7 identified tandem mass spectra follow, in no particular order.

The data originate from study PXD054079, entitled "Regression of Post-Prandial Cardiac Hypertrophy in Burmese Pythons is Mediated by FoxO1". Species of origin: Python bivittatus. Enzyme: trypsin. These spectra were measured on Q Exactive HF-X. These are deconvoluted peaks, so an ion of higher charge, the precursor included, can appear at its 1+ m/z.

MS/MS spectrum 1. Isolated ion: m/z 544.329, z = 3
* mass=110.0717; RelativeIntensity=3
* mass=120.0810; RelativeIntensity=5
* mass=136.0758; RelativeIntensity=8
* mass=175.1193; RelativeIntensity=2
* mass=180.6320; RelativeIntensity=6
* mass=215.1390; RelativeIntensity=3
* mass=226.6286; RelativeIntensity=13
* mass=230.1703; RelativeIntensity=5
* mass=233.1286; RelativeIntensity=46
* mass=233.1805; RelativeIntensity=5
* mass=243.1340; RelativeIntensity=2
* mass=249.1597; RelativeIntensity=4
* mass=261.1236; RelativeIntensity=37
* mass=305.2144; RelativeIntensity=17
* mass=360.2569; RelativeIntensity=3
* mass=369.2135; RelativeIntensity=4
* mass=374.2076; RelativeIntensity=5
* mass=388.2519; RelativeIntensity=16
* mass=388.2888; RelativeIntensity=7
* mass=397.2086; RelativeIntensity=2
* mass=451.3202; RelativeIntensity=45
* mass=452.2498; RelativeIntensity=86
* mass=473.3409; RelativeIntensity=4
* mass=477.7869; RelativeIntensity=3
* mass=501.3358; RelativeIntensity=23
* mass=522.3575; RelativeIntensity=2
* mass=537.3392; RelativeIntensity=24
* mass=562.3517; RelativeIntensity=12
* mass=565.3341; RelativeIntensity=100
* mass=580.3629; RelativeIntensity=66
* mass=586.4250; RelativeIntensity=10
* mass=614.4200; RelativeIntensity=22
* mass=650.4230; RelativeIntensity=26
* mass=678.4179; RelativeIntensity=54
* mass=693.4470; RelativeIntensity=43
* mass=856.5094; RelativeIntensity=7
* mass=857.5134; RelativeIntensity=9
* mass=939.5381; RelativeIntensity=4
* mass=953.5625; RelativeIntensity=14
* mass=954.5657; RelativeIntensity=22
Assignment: [TMTpro]-M[Oxidation]LIPYIEK[TMTpro], 0.95
Protein match: Ubiquinone biosynthesis protein (COQ9, A0A9F5MX43)
Protein's organism: Python bivittatus
Fragment ions: 136.0758 imm Y, 215.1390 IE-CO internal, 233.1286 PY-CO internal, 243.1340 IE internal, 261.1236 PY internal, 305.2144 cleaved tag, 374.2076 IPY internal, 451.3202 y1+, 452.2498 b1+, 501.3358 b2-CH4SO+, 537.3392 a2+, 562.3517 y2-H2O+, 565.3341 b2+, 580.3629 y2+, 614.4200 b3-CH4SO+, 650.4230 a3+, 678.4179 b3+, 693.4470 y3+, 856.5094 y4+, 953.5625 y5+

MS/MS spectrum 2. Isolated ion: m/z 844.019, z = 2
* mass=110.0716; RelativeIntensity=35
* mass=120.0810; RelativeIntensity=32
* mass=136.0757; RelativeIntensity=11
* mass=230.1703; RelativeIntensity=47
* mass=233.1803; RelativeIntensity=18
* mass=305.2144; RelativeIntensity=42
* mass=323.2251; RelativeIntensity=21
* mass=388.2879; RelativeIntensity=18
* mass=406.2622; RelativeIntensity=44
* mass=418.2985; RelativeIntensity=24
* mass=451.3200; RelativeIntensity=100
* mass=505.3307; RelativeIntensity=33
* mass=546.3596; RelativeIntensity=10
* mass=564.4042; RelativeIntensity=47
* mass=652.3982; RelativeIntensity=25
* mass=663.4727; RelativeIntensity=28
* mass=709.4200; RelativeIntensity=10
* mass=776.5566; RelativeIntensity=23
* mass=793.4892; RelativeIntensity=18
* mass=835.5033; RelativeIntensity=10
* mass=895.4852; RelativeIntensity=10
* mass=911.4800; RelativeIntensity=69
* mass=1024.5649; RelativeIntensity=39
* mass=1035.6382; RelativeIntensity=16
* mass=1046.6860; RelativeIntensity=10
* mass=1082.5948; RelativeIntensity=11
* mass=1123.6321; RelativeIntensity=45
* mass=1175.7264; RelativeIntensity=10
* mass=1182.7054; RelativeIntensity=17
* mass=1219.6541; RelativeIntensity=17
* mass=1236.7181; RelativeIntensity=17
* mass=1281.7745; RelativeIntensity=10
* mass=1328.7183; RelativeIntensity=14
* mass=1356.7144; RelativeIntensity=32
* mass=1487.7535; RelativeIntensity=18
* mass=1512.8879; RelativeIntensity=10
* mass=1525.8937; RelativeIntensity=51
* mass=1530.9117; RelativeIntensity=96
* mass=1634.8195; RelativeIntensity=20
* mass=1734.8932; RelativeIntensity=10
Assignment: [TMTpro]-TVFGSDIVLK[TMTpro], 0.99
Protein match: NAD(P) transhydrogenase, mitochondrial (LOC103052898, A0A9F2NHG5)
Protein's organism: Python bivittatus
Fragment ions: 120.0810 imm F, 305.2144 cleaved tag, 406.2622 b1+, 451.3200 y1+, 505.3307 b2+, 564.4042 y2+, 652.3982 b3+, 663.4727 y3+, 709.4200 b4+, 776.5566 y4+, 835.5033 precursor-NH3++, 911.4800 b6+, 1024.5649 b7+, 1035.6382 y7+, 1123.6321 b8+, 1182.7054 y8+, 1236.7181 b9+, 1281.7745 y9+

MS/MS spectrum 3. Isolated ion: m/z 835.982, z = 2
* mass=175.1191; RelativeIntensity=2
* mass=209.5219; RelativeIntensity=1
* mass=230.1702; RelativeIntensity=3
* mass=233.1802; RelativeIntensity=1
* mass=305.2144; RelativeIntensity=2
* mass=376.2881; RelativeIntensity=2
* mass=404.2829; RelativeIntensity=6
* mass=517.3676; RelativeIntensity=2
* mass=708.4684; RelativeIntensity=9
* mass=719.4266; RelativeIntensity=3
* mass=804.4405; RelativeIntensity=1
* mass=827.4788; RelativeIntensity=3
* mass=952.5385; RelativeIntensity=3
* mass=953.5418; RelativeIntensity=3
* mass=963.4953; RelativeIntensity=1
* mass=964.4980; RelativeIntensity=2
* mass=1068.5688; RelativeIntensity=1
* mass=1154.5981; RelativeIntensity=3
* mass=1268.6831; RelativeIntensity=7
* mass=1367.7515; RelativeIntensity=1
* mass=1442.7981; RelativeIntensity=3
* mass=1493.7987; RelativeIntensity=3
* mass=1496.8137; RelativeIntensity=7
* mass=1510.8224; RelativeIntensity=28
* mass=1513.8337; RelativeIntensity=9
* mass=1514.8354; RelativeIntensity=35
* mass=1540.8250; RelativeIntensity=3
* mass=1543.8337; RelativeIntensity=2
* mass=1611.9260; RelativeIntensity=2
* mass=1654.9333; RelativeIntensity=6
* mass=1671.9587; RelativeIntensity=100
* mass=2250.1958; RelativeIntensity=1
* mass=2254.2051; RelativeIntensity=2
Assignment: [TMTpro]-VLSDEDK[TMTpro]TR, 0.90
Protein match: Hemoglobin subunit alpha-A-like (LOC103065867, A0A9F2MWP2)
Protein's organism: Python bivittatus
Fragment ions: 175.1191 y1+, 305.2144 cleaved tag, 376.2881 a1+, 404.2829 b1+, 517.3676 b2+, 708.4684 y3+, 719.4266 b4+, 952.5385 y5+, 963.4953 b6+, 1154.5981 y7+

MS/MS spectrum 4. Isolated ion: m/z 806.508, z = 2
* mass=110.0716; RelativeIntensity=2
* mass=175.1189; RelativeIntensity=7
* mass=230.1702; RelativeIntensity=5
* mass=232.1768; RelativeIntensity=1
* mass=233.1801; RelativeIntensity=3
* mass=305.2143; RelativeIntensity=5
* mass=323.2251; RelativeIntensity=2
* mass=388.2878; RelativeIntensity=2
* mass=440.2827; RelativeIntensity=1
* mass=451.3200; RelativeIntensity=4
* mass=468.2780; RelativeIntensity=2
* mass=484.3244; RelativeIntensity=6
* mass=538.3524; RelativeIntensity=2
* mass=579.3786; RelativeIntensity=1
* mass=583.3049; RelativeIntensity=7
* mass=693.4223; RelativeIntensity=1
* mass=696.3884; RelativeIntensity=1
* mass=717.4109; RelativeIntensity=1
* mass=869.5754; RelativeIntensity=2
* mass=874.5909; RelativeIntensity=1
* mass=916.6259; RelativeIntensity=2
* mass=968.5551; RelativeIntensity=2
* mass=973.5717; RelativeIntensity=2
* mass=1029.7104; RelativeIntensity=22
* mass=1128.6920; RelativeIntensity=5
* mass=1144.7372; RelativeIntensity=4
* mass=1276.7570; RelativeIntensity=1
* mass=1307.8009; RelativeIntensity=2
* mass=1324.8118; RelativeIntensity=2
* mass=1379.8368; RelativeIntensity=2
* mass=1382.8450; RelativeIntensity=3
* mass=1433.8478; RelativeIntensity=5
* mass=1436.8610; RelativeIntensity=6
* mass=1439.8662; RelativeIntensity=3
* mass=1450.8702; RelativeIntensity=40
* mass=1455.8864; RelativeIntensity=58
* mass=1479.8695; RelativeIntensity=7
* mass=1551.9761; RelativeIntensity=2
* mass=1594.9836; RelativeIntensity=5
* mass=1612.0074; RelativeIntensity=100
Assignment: [TMTpro]-YDLK[TMTpro]PVLR, 0.99
Protein match: Leukocyte elastase inhibitor (LOC103051813, A0A9F5IG69)
Protein's organism: Python bivittatus
Fragment ions: 175.1189 y1+, 305.2143 cleaved tag, 440.2827 a1+, 468.2780 b1+, 484.3244 y4+, 583.3049 b2+, 696.3884 b3+, 916.6259 y5+, 1029.7104 y6+, 1128.6920 b4+, 1144.7372 y7+, 1324.8118 b6+, 1612.0074 precursor+

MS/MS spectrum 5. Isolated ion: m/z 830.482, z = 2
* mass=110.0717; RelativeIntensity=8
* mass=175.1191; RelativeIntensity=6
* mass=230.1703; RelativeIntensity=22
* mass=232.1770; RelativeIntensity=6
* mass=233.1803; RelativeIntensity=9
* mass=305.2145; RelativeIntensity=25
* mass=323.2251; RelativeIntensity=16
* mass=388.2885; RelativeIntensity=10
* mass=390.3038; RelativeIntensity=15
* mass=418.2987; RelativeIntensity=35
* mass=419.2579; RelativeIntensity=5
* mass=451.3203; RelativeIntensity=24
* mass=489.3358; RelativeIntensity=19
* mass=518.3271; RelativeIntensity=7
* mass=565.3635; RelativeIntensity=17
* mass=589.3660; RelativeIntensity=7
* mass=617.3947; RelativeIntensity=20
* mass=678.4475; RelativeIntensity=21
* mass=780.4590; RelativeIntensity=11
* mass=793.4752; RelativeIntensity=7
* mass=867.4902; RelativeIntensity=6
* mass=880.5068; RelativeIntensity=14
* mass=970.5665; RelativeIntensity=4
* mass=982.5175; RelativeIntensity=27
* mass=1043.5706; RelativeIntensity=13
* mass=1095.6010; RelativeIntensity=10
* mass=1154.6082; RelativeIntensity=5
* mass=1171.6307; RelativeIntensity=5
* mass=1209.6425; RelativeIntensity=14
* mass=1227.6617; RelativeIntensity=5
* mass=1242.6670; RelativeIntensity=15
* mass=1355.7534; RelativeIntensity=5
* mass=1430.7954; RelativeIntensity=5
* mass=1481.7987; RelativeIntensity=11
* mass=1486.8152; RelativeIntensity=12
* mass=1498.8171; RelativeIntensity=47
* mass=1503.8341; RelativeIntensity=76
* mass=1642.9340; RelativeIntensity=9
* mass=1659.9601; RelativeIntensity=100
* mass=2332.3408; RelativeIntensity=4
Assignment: [TMTpro]-LAQYSDLNK[TMTpro], 0.99
Protein match: Rho GTPase-activating protein 17 isoform X1 (ARHGAP17, A0A9F5J3X2)
Protein's organism: Python bivittatus
Fragment ions: 305.2145 cleaved tag, 390.3038 a1+, 418.2987 b1+, 451.3203 y1+, 489.3358 b2+, 565.3635 y2+, 617.3947 b3+, 678.4475 y3+, 780.4590 b4+, 793.4752 y4+, 867.4902 b5+, 880.5068 y5+, 982.5175 b6+, 1043.5706 y6+, 1095.6010 b7+, 1154.6082 y7-NH3+, 1171.6307 y7+, 1209.6425 b8+, 1242.6670 y8+, 1659.9601 precursor+

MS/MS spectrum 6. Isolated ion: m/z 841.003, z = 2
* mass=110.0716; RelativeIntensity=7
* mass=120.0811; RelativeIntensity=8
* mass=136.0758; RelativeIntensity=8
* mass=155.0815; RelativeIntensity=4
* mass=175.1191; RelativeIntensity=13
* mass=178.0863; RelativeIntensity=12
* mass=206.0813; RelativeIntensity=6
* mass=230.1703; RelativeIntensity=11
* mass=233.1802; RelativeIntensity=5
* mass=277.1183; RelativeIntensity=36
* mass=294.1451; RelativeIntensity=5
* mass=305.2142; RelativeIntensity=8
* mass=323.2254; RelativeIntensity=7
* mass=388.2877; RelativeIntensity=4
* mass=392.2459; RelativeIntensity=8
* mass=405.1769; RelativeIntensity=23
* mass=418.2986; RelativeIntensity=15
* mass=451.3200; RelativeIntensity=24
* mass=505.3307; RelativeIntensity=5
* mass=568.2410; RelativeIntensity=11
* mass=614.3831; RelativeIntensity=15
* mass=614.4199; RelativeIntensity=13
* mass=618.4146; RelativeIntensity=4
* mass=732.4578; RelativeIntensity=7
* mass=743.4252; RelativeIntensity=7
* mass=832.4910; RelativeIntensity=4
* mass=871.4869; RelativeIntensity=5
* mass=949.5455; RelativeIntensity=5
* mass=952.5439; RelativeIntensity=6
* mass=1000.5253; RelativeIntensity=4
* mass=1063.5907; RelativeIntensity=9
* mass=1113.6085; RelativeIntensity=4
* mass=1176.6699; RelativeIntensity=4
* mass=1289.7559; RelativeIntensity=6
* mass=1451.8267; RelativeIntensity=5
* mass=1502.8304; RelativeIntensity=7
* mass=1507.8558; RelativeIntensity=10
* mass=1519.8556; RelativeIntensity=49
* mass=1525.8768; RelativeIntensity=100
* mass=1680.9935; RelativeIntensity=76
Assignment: [TMTpro]-SLLNYGISLLQR, 0.90
Protein match: Protein unc-13 homolog D (UNC13D, A0A9F2WI51)
Protein's organism: Python bivittatus
Fragment ions: 136.0758 imm Y, 175.1191 y1+, 305.2142 cleaved tag, 392.2459 b1+, 505.3307 b2+, 618.4146 b3+, 732.4578 b4+, 832.4910 precursor-NH3++, 949.5455 y8+, 952.5439 b6+, 1063.5907 y9+, 1176.6699 y10+, 1289.7559 y11+, 1680.9935 precursor+

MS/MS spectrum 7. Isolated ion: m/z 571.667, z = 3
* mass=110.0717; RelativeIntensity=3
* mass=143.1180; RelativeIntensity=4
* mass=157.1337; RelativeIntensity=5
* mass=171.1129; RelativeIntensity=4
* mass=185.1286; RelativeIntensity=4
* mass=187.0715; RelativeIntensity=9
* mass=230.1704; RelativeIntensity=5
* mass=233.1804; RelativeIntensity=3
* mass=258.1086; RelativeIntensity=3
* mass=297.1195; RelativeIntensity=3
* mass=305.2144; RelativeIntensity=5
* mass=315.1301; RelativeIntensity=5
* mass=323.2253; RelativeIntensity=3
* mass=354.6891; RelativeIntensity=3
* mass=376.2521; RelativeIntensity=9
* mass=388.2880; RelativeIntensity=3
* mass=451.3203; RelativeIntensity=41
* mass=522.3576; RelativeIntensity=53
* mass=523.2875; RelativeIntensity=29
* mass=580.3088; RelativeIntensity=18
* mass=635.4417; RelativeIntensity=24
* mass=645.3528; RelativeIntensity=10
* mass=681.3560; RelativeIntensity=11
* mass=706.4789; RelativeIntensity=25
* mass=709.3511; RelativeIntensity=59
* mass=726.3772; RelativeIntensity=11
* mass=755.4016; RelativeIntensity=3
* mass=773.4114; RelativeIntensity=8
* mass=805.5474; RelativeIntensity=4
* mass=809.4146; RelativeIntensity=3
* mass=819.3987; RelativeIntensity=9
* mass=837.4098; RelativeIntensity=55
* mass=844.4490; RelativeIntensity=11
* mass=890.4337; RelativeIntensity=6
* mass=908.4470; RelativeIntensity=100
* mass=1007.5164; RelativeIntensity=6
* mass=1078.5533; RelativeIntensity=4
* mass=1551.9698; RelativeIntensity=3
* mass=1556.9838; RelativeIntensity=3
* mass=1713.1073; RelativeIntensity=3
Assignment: [TMTpro]-AM[Oxidation]GEQAVALAK[TMTpro], 0.99
Protein match: Propionyl-CoA carboxylase alpha chain, mitochondrial-like (LOC103048540, A0A9F2R0H1)
Protein's organism: Python bivittatus
Fragment ions: 143.1180 AV-CO internal, 157.1337 AL-CO internal, 171.1129 AV internal, 185.1286 AL internal, 187.0715 GE internal, 258.1086 EQ internal, 297.1195 GEQ-H2O internal, 305.2144 cleaved tag, 315.1301 GEQ internal, 376.2521 b1+, 451.3203 y1+, 522.3576 y2+, 523.2875 b2+, 580.3088 b3+, 635.4417 y3+, 645.3528 b4-CH4SO+, 681.3560 a4+, 706.4789 y4+, 709.3511 b4+, 773.4114 b5-CH4SO+, 805.5474 y5+, 809.4146 a5+, 819.3987 b5-H2O+, 837.4098 b5+, 844.4490 b6-CH4SO+, 890.4337 b6-H2O+, 908.4470 b6+, 1007.5164 b7+, 1078.5533 b8+